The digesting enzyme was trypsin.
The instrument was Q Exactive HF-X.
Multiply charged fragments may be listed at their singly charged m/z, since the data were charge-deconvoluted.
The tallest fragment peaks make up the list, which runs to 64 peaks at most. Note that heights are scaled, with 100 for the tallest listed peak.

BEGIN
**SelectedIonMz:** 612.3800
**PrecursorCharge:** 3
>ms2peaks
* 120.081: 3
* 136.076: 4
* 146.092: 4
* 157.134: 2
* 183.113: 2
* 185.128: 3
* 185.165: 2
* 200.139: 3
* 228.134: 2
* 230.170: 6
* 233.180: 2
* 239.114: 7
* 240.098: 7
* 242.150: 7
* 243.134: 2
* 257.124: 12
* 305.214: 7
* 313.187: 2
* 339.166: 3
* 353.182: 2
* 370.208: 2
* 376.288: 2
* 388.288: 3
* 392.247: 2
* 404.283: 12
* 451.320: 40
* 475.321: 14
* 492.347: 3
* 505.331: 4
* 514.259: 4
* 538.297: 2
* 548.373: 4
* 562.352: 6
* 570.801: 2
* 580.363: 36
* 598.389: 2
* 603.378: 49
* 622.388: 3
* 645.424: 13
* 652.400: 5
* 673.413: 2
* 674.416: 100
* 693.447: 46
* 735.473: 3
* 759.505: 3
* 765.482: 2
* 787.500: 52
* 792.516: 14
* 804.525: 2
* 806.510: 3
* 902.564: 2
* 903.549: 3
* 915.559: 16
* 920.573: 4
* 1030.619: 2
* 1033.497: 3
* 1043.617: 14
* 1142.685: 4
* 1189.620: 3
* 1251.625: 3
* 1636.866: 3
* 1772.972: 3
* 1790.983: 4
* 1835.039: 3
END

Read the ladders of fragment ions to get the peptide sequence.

Since the precursor at m/z 612.3800 has charge 3+, its neutral mass is 1834.118 Da.

Take water plus a proton (19.018) as the start and read the y series from the C-terminus:
y1 451.320: +432.302 = K(+304.21)
y2 580.363: +129.043 = E
y3 693.447: +113.084 = L/I
y4 792.516: +99.069 = V
y5 920.573: +128.057 = Q
Interval from the last y ion to the full peptide (MH+): 914.55 = unidentified residues

With a proton (1.007) as the starting point, the b ladder from the N-terminus reads:
b1 404.283: +403.276 = V with the terminal +304.21
b2 475.321: +71.038 = A
b3 603.378: +128.057 = Q
b4 674.416: +71.038 = A
b5 787.500: +113.084 = L/I
b6 915.559: +128.059 = Q
b7 1043.617: +128.058 = Q
b8 1142.685: +99.068 = V
From the last b ion to the whole peptide (MH+ - H2O): 674.43 = unidentified residues

The match is [TMTpro]-VAQALQQVLEK[TMTpro] (calculated mass 1834.117 Da). The mass differences alone cannot distinguish L from I.

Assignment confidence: 99%
Peak assignments: AL-CO internal (157.134), AL internal (185.128), QV-CO internal (200.139), QV internal (228.134), LQ internal (242.150), LE internal (243.134), QQ internal (257.124), whole tag (305.214), QAL internal (313.187), LQQ internal (370.208), a1 (376.288), b1 (404.283), y1 (451.320), b2 (475.321), y2-H2O (562.352), y2 (580.363), b3 (603.378), b4 (674.416), y3 (693.447), a5 (759.505), b5 (787.500), y4 (792.516), y5-H2O (902.564), y5-NH3 (903.549), b6 (915.559), y5 (920.573), y6-H2O (1030.619), b7 (1043.617), b8 (1142.685)